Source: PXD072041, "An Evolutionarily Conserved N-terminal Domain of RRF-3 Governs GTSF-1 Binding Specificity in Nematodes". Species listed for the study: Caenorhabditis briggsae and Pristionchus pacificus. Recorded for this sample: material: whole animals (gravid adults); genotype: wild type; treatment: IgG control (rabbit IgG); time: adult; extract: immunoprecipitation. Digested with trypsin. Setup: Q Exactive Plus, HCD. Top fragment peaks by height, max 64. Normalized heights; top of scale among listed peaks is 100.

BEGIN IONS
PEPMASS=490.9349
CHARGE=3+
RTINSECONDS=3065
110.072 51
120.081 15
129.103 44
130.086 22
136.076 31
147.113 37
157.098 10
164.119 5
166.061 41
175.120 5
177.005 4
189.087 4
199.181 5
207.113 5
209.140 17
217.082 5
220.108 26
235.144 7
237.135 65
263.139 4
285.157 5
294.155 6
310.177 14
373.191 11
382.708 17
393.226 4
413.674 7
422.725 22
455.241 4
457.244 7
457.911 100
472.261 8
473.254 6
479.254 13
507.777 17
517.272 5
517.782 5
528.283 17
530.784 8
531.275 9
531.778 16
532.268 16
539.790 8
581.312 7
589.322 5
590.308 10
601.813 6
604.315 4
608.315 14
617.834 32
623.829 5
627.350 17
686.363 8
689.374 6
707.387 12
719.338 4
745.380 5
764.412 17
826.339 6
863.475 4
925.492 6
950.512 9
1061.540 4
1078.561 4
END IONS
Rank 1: VHGVQSVHVAFYK
Confidence: confident
Mods: none; Explained intensity: 75%; Bonds covered: 12 of 12; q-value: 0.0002; Order not fixed by the main ion series: none
Peak labels: y1 +K = 147.11; y2 +Y = 310.18; y3 +F = 457.24; y4 +A = 528.28; y5 +V = 627.35; y6 +H = 764.41; y6++ = 382.71; y7 +V = 863.48; y8 +S = 950.51; y9 +Q = 1078.56; y9++ = 539.79; y10++ +V = 589.32; y11++ +G = 617.83; y12++ +H = 686.36; y12+++ = 457.91; b2 +VH = 237.14; b3 +G = 294.16; b4 +V = 393.23; b6 +QS = 608.32; b7 +V = 707.39; b8++ +H = 422.73; b9++ +V = 472.26; b10++ +A = 507.78; b11++ +F = 581.31; y1-H2O = 129.10; y1-NH3 = 130.09; y9-NH3 = 1061.54; y9-H2O++ = 530.78; y9-NH3++ = 531.28; b6-H2O = 590.31; b7-H2O = 689.37; a2 = 209.14; internal-GV = 157.10; internal-GVQ = 285.16; internal-HVAF = 455.24; immonium H = 110.07; immonium F = 120.08; immonium Y = 136.08